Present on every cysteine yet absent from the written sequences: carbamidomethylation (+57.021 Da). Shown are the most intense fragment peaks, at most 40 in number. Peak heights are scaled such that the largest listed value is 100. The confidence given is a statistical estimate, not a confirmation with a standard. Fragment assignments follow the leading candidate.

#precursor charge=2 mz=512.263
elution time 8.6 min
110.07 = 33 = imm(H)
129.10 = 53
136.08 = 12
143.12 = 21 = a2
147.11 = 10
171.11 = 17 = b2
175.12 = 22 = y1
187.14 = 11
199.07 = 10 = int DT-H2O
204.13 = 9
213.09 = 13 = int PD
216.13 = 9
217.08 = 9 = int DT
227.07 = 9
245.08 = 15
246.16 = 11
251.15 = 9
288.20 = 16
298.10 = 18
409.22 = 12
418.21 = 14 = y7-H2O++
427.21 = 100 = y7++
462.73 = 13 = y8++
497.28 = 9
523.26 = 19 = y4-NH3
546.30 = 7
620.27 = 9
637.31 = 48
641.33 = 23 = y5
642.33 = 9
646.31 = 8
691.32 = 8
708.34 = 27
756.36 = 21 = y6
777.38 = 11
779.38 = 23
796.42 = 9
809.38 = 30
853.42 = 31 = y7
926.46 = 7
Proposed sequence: VAPDTEVHR
Est. probability: 99%
Modified residues: none; Calculated monoisotopic mass: 1022.5145 Da; Explained intensity: 46%; Bonds covered: 5 of 8; Protein match: Chondroitin sulfate proteoglycan 4 (Cspg4, Q8VHY0); Protein's organism: Mus musculus
Further peaks fit a co-eluting peptide: EDAANNYAR, charge 2, m/z 512.23; its peaks: b2 at 245.08; y2 at 246.16; y3 at 409.22; y5 at 637.31; y6 at 708.34; y7 at 779.38

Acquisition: organism=Mus musculus. The sample: material: primary myoblasts; genotype: floxed control (Tnf flox); time: 2 days differentiation; extract: cytoplasmic protein fraction. Protease used: trypsin. Note that the data were acquired on Orbitrap Exploris 480 with HCD fragmentation.